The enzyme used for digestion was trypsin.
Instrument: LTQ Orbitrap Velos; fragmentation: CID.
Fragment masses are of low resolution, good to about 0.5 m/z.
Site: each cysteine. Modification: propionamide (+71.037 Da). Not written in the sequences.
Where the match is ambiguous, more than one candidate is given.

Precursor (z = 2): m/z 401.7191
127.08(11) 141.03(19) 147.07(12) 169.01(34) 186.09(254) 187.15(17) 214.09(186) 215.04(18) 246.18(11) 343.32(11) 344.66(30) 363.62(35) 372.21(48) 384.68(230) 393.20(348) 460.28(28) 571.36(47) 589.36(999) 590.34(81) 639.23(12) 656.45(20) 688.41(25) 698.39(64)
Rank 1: NVEDVVK
Confidence: 99%
Close rivals: n/a
Mods: none
Molecular formula: C34H59N9O13
Precursor mass error: +0.5 ppm
Explained intensity: 79%
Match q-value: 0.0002
Neutral mass: 801.424 Da
Order not fixed by the main ion series: D4-V5, V6-K7
Ions assigned: a2 186.09 | b2 214.09 | y2 246.18 | y6 2+ 344.66 | parent-H2O 2+ 393.20 | y4 460.28 | y5-H2O 571.36 | y5 589.36 | y5 13C 590.34 | y6 688.41